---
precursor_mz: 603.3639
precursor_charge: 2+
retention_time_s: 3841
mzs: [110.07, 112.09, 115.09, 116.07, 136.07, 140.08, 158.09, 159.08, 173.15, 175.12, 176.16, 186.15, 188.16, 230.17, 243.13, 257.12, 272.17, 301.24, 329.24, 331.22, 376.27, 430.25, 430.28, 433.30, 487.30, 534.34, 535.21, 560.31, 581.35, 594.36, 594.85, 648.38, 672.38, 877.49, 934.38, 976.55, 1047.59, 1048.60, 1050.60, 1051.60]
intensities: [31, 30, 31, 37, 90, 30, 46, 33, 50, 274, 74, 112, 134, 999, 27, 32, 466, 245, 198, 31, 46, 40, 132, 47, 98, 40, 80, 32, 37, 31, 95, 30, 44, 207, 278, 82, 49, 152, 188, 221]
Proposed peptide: [TMT6plex]-VTGANTGK[TMT6plex] 0.99
Molecular formula: C46[13C]8H94N12[15N]2O16; Precursor mass error: -4.0 ppm; Share of listed intensity explained: 45%; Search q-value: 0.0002; Order taken from the database: none
Explained peaks: {"230.17": "cleaved tag", "301.24": "a1", "329.24": "b1", "376.27": "y1", "430.28": "b2", "433.30": "y2", "487.30": "b3", "534.34": "y3", "594.36": "precursor-H2O^2", "594.85": "precursor-NH3^2", "648.38": "y4", "672.38": "b5", "877.49": "y7"}

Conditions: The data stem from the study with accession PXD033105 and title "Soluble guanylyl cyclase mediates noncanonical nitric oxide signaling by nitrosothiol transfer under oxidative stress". The study covers Mus musculus and Rattus norvegicus. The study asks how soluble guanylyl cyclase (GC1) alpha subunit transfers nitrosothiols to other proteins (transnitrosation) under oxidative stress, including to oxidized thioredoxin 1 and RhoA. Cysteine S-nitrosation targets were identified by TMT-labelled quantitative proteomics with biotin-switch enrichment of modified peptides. Peptides were produced with trypsin as the protease. MS instrument: Q Exactive HF.